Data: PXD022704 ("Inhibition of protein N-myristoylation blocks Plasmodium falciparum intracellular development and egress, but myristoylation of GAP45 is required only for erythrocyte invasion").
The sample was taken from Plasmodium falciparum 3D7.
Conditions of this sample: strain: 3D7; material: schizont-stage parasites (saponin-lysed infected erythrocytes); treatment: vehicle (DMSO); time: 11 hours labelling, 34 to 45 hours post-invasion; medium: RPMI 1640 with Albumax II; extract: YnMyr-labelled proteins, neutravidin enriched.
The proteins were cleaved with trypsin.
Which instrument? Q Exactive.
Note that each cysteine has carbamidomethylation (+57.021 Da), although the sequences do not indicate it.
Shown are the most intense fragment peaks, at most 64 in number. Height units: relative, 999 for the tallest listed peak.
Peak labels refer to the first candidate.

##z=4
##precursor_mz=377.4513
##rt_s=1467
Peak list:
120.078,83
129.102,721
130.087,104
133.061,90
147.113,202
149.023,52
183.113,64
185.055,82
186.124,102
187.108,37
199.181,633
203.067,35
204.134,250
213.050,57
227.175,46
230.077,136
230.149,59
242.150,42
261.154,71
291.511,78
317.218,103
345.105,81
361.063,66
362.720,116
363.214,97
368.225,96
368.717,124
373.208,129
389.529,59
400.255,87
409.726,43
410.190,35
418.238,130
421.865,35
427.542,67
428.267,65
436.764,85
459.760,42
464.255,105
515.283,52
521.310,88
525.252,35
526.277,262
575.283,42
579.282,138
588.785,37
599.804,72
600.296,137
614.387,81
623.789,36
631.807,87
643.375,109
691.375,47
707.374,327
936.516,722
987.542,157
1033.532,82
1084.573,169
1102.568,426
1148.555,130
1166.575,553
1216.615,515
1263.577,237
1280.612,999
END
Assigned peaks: 147.113 y1 +K; 204.134 y2 +G; 317.218 y3 +L; 464.255 y4 +M(ox); 579.282 y5 +D; 707.374 y6 +K; 418.238 y7^2+ +K; 936.516 y8 +T; 526.277 y9^2+ +D; 1166.575 y10 +D; 389.529 y10^3+; 1280.612 y11 +N; 427.542 y11^3+; 227.175 b2 +LI; 129.102 y1-H2O; 130.087 y1-NH3; 186.124 y2-H2O; 187.108 y2-NH3; 400.255 y4-CH4SO; 515.283 y5-CH4SO; 643.375 y6-CH4SO; 409.726 y7-NH3^2+; 459.760 y8-H2O^2+; 987.542 y9-CH4SO; 1033.532 y9-H2O; 1102.568 y10-CH4SO; 1148.555 y10-H2O; 575.283 y10-NH3^2+; 1216.615 y11-CH4SO; 1263.577 y11-NH3; 631.807 y11-H2O^2+; 199.181 a2; 230.077 internal ND; 230.149 internal TK; 345.105 internal NDD
Peptide call: LINDDTKKDM(ox)LGK
ID confidence: firm, 99%
Other candidates: nothing close
Modifications: oxidation on M10; Molecular formula: C63H111N17O23S; Precursor error: +0.1 ppm; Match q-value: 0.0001; Order not fixed by the main ion series: none